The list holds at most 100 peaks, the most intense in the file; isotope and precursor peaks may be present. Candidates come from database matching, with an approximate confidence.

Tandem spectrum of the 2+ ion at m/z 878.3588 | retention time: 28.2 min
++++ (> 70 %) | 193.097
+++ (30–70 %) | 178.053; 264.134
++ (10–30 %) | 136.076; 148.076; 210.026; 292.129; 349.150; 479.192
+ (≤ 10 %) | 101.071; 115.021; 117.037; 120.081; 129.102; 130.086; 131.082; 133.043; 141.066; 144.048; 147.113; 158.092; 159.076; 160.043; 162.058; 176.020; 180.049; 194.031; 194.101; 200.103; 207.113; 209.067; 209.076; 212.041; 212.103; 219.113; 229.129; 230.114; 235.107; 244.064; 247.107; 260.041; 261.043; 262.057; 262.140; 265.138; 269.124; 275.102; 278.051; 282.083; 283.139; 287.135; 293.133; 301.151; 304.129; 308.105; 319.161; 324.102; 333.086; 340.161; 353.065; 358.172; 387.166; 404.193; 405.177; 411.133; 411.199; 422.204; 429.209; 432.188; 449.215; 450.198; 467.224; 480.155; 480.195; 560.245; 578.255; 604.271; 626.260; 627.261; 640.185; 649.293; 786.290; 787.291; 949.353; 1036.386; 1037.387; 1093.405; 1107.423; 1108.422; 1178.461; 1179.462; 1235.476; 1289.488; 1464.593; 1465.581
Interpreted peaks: y1 (147.113), y2 (262.140), y3 (319.161), y4 (479.192), y5 (626.260), y6 (786.290), y7 (949.353), y8 (1036.386), y9 (1107.423), y10 (1178.461), y13 (1464.593), b2 (292.129), b3 (349.150), b4 (450.198), b5 (578.255), b6 (649.293), y1-H2O (129.102), y1-NH3 (130.086), y3-H2O (301.151), y11-NH3 (1289.488), b4-H2O (432.188), b5-H2O (560.245), a1 (193.097), a2 (264.134), a4 (422.204), int GT-CO (131.082), int GT-H2O (141.066), int GT (159.076), int QA (200.103), int TQ-H2O (212.103), int TQ (230.114), int GTQ-H2O (269.124), int GTQ (287.135), int C(+57.02)F (308.105), int YC(+57.02) (324.102), int C(+57.02)GD (333.086), int AGTQ (358.172), int SYC(+57.02) (411.133), int FC(+57.02)GD (480.155), immonium Q (101.071), immonium F (120.081), immonium C(cam) (133.043), immonium Y (136.076), a1 iso1 (194.101), a2 iso1 (265.138), b2 iso1 (293.133), y4 iso1 (480.195), y5 iso1 (627.261), y6 iso1 (787.291), y8 iso1 (1037.387), y9 iso1 (1108.422), y10 iso1 (1179.462)
Peptide candidates:
1) (+57.02)-YAGTQAASYC(+57.02)FC(+57.02)GDK, probability 75%
2) another sequence or form, probability 25%
Observed mass: 1754.703 Da

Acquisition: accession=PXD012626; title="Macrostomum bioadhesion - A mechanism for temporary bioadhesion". The sample material stems from Macrostomum lignano. Sample conditions: strain: DV1; material: adhesive footprints. The protease used was trypsin. Spectra were recorded on Q Exactive using HCD fragmentation.